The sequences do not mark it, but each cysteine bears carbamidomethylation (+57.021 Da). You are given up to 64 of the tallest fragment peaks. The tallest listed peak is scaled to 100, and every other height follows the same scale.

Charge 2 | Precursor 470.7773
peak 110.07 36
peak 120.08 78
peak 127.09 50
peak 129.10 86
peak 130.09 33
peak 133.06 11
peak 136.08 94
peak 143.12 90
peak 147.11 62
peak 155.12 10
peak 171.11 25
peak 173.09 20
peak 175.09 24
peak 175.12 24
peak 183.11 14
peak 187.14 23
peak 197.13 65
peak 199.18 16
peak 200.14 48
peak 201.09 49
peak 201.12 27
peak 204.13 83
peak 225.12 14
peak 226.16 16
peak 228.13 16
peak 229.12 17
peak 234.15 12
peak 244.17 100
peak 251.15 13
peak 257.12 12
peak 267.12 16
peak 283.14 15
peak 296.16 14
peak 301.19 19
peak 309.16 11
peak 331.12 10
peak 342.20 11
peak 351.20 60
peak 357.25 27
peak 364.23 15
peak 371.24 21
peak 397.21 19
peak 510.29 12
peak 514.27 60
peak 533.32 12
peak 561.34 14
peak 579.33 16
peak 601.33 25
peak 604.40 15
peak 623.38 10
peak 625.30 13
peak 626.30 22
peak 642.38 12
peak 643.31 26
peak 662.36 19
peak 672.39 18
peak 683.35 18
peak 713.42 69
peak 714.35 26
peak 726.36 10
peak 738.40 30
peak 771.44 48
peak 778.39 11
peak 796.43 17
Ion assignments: 147.11 y1+ +K, 244.17 y2+ +P, 301.19 y3+ +G, 642.38 y6+ +ELV, 713.42 y7+ +A, 228.13 b2+ +NI, 129.10 y1-H2O+, 130.09 y1-NH3+, 226.16 y2-H2O+, 200.14 a2+
Best hit: NIAELVGPK (near certain)
Calculated mass: 939.5389 Da | Precursor mass error: +1.2 ppm | Cleavages seen: 5 of 8 | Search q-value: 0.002 | Neutral mass: 939.540 Da | Order not fixed by the main ion series: N1-I2, E4-V6

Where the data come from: Enzymatic digestion was performed using trypsin. The instrument used was Orbitrap Exploris 480.